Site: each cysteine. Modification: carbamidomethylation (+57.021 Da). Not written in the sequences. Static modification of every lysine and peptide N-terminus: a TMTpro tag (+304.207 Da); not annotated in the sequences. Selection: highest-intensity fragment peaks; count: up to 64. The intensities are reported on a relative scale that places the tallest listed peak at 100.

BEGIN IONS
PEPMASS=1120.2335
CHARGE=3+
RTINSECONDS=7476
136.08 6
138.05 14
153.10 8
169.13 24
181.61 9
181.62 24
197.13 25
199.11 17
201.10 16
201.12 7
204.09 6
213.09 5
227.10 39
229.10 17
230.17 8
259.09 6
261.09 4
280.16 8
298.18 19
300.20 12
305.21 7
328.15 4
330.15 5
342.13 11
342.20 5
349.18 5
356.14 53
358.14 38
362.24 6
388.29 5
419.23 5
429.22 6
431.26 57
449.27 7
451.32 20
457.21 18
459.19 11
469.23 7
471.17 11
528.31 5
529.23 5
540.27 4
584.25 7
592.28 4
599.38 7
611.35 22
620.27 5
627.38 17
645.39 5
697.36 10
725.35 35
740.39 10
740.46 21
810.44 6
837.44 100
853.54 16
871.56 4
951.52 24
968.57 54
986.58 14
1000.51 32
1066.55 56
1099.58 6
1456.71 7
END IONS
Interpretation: GS[Phospho]PVLLDPEELAPVTPMEVYPECK - very high, 99%
Mods: phosphorylation on S2
Elemental formula: C135[13C]14H239N28[15N]4O48PS2
Calculated mass: 3357.6775 Da
Mass error: +0.4 ppm
Bonds covered: 12 of 23
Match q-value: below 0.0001
From protein: Histone-lysine N-methyltransferase 2D (KMT2D, O14686)
Location: 1150-1173
Observed mass: 3357.679 Da
Fragment annotation: Y immonium 136.08, int PV-CO 169.13, int PV 197.13, int TP 199.11, int PM-CO 201.10, int VT 201.12, int DP 213.09, int PE 227.10, int PM 229.10, int EE 259.09, int ME 261.09, int PVT-H2O 280.16, int PVT 298.18, whole tag 305.21, int TPM 330.15, int DPE 342.13, int LLD 342.20, int PEE 356.14, int PME 358.14, b1 362.24, y4²⁺ 419.23, int VTPM 429.22, b2-H3PO4 431.26, y1 451.32, int PMEV 457.21, int TPME 459.19, int PEEL 469.23, int DPEE 471.17, b3-H3PO4 528.31, b2 529.23, int PEELA 540.27, y2 611.35, int PMEVY 620.27, b4-H3PO4 627.38, a4 697.36, b4 725.35, y3 740.39, b5-H3PO4 740.46, y4 837.44, b6-H3PO4 853.54, b6 951.52, b7-H3PO4 968.57, y5 1000.51, b7 1066.55, y6 1099.58, y9 1456.71

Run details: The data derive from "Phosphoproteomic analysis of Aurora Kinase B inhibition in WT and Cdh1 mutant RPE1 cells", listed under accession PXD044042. Biological source: Homo sapiens. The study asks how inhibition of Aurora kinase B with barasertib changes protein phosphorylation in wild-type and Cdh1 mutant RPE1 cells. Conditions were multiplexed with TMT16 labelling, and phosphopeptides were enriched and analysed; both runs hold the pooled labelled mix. Sample conditions: strain: RPE1; material: cells; tmt mix: wild type and Cdh1 mutant, barasertib and untreated. Enzymatic digestion was performed using trypsin. MS2 spectra: HCD, acquired on Orbitrap Eclipse.